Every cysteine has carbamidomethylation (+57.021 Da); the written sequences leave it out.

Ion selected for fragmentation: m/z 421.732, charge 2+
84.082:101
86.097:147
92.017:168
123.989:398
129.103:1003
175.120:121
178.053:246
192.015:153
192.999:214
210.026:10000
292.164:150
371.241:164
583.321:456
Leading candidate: MKPDVPR
Confidence: fairly high
Close rivals: n/a
Modifications: none; Chemical formula: C36H63N11O10S; Explained intensity: 7%; Bond coverage: 3 of 6; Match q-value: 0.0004; Organism: Ectocarpus siliculosus; Residues whose order the peaks leave open: M1-K2, P3-D4, V5-P6
Marked peaks:
y5	583.321
y3	371.241
y5^2	292.164
y1	175.120
Imm-K-NH3	84.082

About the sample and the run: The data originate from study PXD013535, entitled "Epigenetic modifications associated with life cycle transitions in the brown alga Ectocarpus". Sampled organism(s): Ectocarpus siliculosus. Sample details: strain: Ec32; material: histones from isolated nuclei; extract: acid-extracted histones, SDS-PAGE gel band, protease digest. The proteins were cleaved with trypsin. Acquisition details: instrument Q Exactive HF-X, fragmentation HCD.